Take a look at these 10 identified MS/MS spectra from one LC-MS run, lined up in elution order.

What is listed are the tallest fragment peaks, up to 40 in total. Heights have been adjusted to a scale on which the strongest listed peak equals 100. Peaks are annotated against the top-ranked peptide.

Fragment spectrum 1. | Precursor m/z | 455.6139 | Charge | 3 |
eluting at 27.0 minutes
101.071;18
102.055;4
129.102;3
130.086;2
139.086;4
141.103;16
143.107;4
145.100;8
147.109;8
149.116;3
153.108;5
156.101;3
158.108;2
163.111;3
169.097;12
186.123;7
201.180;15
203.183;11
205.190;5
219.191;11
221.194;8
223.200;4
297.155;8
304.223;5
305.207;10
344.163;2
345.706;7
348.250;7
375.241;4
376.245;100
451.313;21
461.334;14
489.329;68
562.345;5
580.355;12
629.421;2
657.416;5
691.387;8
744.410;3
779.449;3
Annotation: 451.313 [y(1) +K[iTRAQ8plex]]; 580.355 [y(2) +E]; 779.449 [y(4) +AQ]; 376.245 [b(1) +[iTRAQ8plex]-A]; 489.329 [b(2) +L]; 657.416 [b(4) +PA]; 562.345 [y(2)-H2O]; 691.387 [y(3)-NH3]; 345.706 [y(3)-H2O(2+)]; 348.250 [a(1)]; 461.334 [a(2)]; 629.421 [a(4)]; 169.097 [internal-PA]; 297.155 [internal-PAQ]; 101.071 [immonium Q]; 102.055 [immonium E]; 305.207 [whole tag]
Suggested sequence: [iTRAQ8plex]-ALPAQEK[iTRAQ8plex]
Assignment confidence: 99%
Molecular formula: C47[13C]14H105N15[15N]2O17

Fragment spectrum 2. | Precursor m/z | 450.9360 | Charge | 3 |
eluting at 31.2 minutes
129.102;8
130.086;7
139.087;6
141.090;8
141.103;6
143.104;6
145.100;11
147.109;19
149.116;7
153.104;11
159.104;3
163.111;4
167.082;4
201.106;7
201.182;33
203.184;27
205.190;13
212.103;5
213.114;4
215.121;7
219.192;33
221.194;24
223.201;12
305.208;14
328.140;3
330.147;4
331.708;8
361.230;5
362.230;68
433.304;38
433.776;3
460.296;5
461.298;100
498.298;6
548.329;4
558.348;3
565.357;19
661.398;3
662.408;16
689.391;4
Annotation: 565.357 [y(2) +NK[iTRAQ8plex]]; 662.408 [y(3) +P]; 331.708 [y(3)(2+)]; 362.230 [b(1) +[iTRAQ8plex]-G]; 461.298 [b(2) +V]; 558.348 [b(3) +P]; 689.391 [b(4) +M]; 548.329 [y(2)-NH3]; 433.304 [a(2)]; 661.398 [a(4)]; 212.103 [internal-PN]; 305.208 [whole tag]
Suggested sequence: [iTRAQ8plex]-GVPMPNK[iTRAQ8plex]
Assignment confidence: 95%
Molecular formula: C46[13C]14H103N15[15N]2O15S

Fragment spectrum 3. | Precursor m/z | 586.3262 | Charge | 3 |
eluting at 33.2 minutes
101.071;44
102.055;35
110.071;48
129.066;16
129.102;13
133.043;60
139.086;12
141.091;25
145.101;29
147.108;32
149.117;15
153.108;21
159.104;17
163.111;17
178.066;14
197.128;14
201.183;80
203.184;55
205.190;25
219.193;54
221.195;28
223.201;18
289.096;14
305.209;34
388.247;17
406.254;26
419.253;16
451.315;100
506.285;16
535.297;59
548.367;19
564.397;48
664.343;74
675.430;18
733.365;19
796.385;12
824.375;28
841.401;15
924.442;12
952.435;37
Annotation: 451.315 [y(1) +K[iTRAQ8plex]]; 564.397 [y(2) +L]; 406.254 [b(1) +[iTRAQ8plex]-T]; 535.297 [b(2) +E]; 664.343 [b(3) +E]; 824.375 [b(4) +C[Carbamidomethyl]]; 952.435 [b(5) +Q]; 675.430 [y(3)-NH3]; 101.071 [immonium Q]; 102.055 [immonium E]; 133.043 [immonium C(cam)]; 305.209 [whole tag]
Suggested sequence: [iTRAQ8plex]-TEEC[Carbamidomethyl]QLQLK[iTRAQ8plex]
Assignment confidence: 99%
Molecular formula: C61[13C]14H129N19[15N]2O24S

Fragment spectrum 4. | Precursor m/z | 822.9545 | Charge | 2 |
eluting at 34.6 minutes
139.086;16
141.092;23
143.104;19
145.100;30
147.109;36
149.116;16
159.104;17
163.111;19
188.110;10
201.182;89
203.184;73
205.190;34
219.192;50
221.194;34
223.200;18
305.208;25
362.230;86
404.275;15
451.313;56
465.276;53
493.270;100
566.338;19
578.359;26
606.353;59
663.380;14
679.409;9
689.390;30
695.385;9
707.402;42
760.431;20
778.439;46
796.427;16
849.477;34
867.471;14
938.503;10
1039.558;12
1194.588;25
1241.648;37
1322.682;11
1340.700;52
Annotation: 451.313 [y(1) +K[iTRAQ8plex]]; 566.338 [y(2) +D]; 695.385 [y(3) +E]; 796.427 [y(4) +T]; 867.471 [y(5) +A]; 938.503 [y(6) +A]; 1039.558 [y(7) +T]; 362.230 [b(1) +[iTRAQ8plex]-G]; 493.270 [b(2) +M]; 606.353 [b(3) +L]; 707.402 [b(4) +T]; 778.439 [b(5) +A]; 849.477 [b(6) +A]; 1194.588 [b(9) +TED]; 689.390 [b(4)-H2O]; 760.431 [b(5)-H2O]; 465.276 [a(2)]; 578.359 [a(3)]; 679.409 [a(4)]; 305.208 [whole tag]
Suggested sequence: [iTRAQ8plex]-GMLTAATEDK[iTRAQ8plex]
Assignment confidence: 99%
Molecular formula: C56[13C]14H121N17[15N]2O23S

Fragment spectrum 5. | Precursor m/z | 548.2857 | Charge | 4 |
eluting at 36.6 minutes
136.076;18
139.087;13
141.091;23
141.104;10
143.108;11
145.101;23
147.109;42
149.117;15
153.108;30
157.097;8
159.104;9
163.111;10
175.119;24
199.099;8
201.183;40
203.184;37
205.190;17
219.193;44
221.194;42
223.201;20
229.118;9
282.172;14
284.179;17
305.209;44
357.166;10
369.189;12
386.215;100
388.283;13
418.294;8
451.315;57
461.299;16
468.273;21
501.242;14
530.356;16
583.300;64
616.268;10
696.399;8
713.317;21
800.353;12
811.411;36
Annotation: 175.119 [y(1) +R]; 386.215 [y(3) +PN]; 501.242 [y(4) +D]; 616.268 [y(5) +D]; 713.317 [y(6) +P]; 357.166 [y(6)(2+)]; 800.353 [y(7) +S]; 468.273 [b(1) +[iTRAQ8plex]-Y]; 583.300 [b(2) +D]; 696.399 [b(3) +L]; 811.411 [b(4) +D]; 369.189 [y(3)-NH3]; 136.076 [immonium Y]
Suggested sequence: [iTRAQ8plex]-YDLDFK[iTRAQ8plex]SPDDPNR
Assignment confidence: 99%
Molecular formula: C83[13C]14H148N24[15N]2O31

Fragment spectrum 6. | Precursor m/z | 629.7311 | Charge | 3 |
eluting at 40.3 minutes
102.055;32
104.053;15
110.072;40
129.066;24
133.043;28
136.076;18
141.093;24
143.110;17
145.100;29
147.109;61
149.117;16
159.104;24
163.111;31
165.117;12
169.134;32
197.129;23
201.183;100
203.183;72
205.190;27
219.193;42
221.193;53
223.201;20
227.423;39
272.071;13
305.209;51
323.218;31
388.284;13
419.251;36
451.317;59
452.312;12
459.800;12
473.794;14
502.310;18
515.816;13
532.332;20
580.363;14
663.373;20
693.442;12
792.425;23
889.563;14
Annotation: 451.317 [y(1) +K[iTRAQ8plex]]; 419.251 [b(1) +[iTRAQ8plex]-N]; 532.332 [b(2) +L]; 663.373 [b(3) +M]; 792.425 [b(4) +E]; 102.055 [immonium E]; 104.053 [immonium M]; 305.209 [whole tag]
Suggested sequence: [iTRAQ8plex]-NLMEIVK[iTRAQ8plex]K[iTRAQ8plex]
Assignment confidence: 90%
Molecular formula: C64[13C]21H151N20[15N]3O21S

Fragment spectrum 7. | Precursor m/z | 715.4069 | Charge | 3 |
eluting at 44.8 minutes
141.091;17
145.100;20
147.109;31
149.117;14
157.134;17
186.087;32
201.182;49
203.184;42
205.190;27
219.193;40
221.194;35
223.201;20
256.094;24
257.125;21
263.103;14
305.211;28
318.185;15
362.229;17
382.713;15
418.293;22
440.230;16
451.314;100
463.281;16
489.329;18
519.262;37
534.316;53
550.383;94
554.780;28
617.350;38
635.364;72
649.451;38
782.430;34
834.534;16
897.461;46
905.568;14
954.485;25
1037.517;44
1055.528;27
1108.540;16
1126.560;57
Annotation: 451.314 [y(1) +K[iTRAQ8plex]]; 550.383 [y(2) +V]; 649.451 [y(3) +V]; 834.534 [y(5) +NA]; 905.568 [y(6) +A]; 362.229 [b(1) +[iTRAQ8plex]-G]; 463.281 [b(2) +T]; 534.316 [b(3) +A]; 635.364 [b(4) +T]; 782.430 [b(5) +F]; 897.461 [b(6) +D]; 954.485 [b(7) +G]; 1055.528 [b(8) +T]; 1126.560 [b(9) +A]; 617.350 [b(4)-H2O]; 1037.517 [b(8)-H2O]; 1108.540 [b(9)-H2O]; 186.087 [internal-AN]; 257.125 [internal-ANA]; 263.103 [internal-FD]; 305.211 [whole tag]
Suggested sequence: [iTRAQ8plex]-GTATFDGTAIANAVVK[iTRAQ8plex]
Assignment confidence: 99%
Molecular formula: C81[13C]14H158N24[15N]2O29 | Source protein: DNA mismatch repair protein (MSH6, A0A452EJX1)

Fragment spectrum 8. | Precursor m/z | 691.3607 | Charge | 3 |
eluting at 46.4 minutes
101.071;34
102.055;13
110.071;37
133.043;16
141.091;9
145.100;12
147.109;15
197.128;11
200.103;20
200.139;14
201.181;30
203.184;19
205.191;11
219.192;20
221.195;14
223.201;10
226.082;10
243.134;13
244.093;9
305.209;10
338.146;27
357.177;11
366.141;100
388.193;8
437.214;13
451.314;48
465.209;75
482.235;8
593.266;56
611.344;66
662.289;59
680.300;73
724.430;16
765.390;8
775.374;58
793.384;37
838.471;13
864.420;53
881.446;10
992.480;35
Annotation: 451.314 [y(1) +K[iTRAQ8plex]]; 611.344 [y(2) +C[Carbamidomethyl]]; 724.430 [y(3) +L]; 838.471 [y(4) +N]; 366.141 [b(3) +[Acetyl]-ADH]; 465.209 [b(4) +V]; 593.266 [b(5) +Q]; 680.300 [b(6) +S]; 793.384 [b(7) +L]; 864.420 [b(8) +A]; 992.480 [b(9) +Q]; 662.289 [b(6)-H2O]; 775.374 [b(7)-H2O]; 388.193 [b(7)-H2O(2+)]; 338.146 [a(3)]; 437.214 [a(4)]; 765.390 [a(7)]; 200.103 [internal-AQ]; 226.082 [internal-EN-H2O]; 243.134 [internal-LE]; 244.093 [internal-EN]; 357.177 [internal-LEN]; 101.071 [immonium Q]; 102.055 [immonium E]; 110.071 [immonium H]; 133.043 [immonium C(cam)]
Suggested sequence: [Acetyl]-ADHVQSLAQLENLC[Carbamidomethyl]K[iTRAQ8plex]
Assignment confidence: 99%
Molecular formula: C81[13C]7H146N25[15N]O29S | Source protein: Exportin 7 (XPO7, A0A452EX96)

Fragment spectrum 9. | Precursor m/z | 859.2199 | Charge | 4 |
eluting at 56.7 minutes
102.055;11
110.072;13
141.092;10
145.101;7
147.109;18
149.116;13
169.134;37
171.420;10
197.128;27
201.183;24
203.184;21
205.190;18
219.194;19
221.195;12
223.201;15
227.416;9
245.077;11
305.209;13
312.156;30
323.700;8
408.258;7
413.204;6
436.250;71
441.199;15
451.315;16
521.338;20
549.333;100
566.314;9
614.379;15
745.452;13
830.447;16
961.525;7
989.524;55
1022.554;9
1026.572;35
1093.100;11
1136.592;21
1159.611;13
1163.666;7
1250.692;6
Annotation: 451.315 [y(1) +K[iTRAQ8plex]]; 614.379 [y(2) +Y]; 830.447 [y(4) +SE]; 1026.572 [y(6) +PV]; 1093.100 [y(13)(2+)]; 436.250 [b(1) +[iTRAQ8plex]-M]; 549.333 [b(2) +L]; 745.452 [b(4) +PV]; 989.524 [b(6) +DE]; 1136.592 [b(7) +F]; 408.258 [a(1)]; 521.338 [a(2)]; 961.525 [a(6)]; 169.134 [internal-PV-CO]; 197.128 [internal-PV]; 245.077 [internal-DE]; 312.156 [internal-PVD]; 441.199 [internal-PVDE]; 1022.554 [internal-PVMFDK[iTRAQ8plex]]; 102.055 [immonium E]; 110.072 [immonium H]; 305.209 [whole tag]
Suggested sequence: [iTRAQ8plex]-MLPVDEFLPVMFDK[iTRAQ8plex]HPVSEYK[iTRAQ8plex]
Assignment confidence: 99%
Molecular formula: C139[13C]21H249N34[15N]3O41S2

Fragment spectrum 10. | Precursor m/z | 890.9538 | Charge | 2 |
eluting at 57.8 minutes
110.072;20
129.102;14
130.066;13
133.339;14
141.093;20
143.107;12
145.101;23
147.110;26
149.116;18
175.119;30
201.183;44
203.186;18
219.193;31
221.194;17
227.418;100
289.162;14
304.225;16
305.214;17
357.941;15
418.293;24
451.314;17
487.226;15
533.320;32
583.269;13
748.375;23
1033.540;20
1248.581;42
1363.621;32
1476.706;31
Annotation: 175.119 [y(1) +R]; 289.162 [y(2) +N]; 748.375 [y(6)]; 1248.581 [y(10)]; 1363.621 [y(11) +D]; 418.293 [b(1) +[iTRAQ8plex]-I]; 533.320 [b(2) +D]; 1033.540 [b(6)]; 487.226 [y(4)-NH3]; 305.214 [whole tag]
Suggested sequence: [iTRAQ8plex]-IDELEEMLTNNR
Assignment confidence: 90%
Molecular formula: C67[13C]7H125N20[15N]O27S

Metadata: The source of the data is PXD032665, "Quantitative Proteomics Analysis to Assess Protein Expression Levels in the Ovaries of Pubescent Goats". The sample comes from Capra hircus. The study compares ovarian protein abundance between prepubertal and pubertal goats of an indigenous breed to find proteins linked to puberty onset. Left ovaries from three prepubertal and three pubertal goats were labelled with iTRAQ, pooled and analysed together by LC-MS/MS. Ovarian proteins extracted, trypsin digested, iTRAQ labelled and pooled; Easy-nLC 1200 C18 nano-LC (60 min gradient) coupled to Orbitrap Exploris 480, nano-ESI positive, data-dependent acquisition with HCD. Sample details: strain: Anhui white goat; material: ovary; itraq mix: prepubertal and pubertal ovaries. Proteolysis: trypsin.